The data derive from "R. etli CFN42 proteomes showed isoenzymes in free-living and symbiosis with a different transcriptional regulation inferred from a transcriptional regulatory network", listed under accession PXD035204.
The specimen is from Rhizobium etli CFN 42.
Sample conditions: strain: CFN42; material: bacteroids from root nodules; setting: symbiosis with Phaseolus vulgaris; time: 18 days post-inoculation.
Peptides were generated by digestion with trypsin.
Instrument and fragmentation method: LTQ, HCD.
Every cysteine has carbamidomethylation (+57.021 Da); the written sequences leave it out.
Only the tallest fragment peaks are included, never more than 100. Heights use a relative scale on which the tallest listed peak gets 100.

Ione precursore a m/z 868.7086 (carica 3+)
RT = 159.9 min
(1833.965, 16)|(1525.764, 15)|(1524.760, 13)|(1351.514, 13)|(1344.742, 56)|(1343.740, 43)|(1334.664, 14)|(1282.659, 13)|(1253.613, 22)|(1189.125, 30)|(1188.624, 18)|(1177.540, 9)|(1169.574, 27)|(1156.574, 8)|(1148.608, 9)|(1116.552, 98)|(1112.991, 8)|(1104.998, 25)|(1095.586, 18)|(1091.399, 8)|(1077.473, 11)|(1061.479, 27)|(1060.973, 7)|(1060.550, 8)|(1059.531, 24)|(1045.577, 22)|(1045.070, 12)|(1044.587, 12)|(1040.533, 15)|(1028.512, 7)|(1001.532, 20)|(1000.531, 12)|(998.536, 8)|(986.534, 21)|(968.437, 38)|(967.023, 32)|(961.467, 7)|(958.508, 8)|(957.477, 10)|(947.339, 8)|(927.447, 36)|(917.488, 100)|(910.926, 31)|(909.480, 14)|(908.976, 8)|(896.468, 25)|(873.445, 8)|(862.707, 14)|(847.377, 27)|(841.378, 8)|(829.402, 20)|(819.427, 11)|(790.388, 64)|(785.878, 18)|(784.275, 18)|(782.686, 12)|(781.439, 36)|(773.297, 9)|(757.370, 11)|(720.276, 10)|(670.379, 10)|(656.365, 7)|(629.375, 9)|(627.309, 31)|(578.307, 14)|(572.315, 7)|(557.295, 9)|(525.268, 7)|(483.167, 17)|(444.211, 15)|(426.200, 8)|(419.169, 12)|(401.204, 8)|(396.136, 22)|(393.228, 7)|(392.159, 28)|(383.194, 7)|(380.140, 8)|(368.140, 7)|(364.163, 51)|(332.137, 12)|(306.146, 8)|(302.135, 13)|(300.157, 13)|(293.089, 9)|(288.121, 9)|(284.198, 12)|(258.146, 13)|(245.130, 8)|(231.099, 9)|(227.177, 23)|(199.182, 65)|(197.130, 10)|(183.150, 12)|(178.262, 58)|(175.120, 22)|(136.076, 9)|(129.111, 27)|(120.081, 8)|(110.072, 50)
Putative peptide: (pyro)-QM(ox)HSWDYSGPYHGYDGFAIFAR 99%
Molecular formula: C121H154N30O34S | Calculated monoisotopic mass: 2603.0964 Da | Precursor error: +2.9 ppm | Explained intensity: 36% | Cleavages seen: 15 of 21 | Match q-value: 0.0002
Fragment annotation: 110.072 (Imm-H), 120.081 (Imm-F), 136.076 (Imm-Y), 175.120 (y1), 332.137 (b3-CH4SO), 368.140 (a3), 393.228 (y3), 396.136 (b3), 419.169 (b4-CH4SO), 483.167 (b4), 627.309 (y11++), 720.276 (b6-CH4SO), 757.370 (y13++), 773.297 (b13++), 781.439 (y7), 782.686 (y20+++), 784.275 (b6), 785.878 (y14++), 829.402 (y15++), 847.377 (parent-CH4SO+++), 862.707 (parent-H2O+++), 896.468 (y8), 910.926 (y16++), 947.339 (b7), 968.437 (y17++), 1059.531 (y9), 1061.479 (y18++), 1091.399 (b9), 1104.998 (y19++), 1116.552 (y10), 1253.613 (y11), 1351.514 (b11)
Likely interfering peptide: IIGETGVVPVINQIELHPDFQQR (3+), giving 227.177 (b2), 284.198 (b3), 578.307 (y4), 670.379 (b7), 790.388 (y6), 927.447 (y7), 1040.533 (y8), 1169.574 (y9), 1282.659 (y10), 1524.760 (y12), 1833.965 (y15)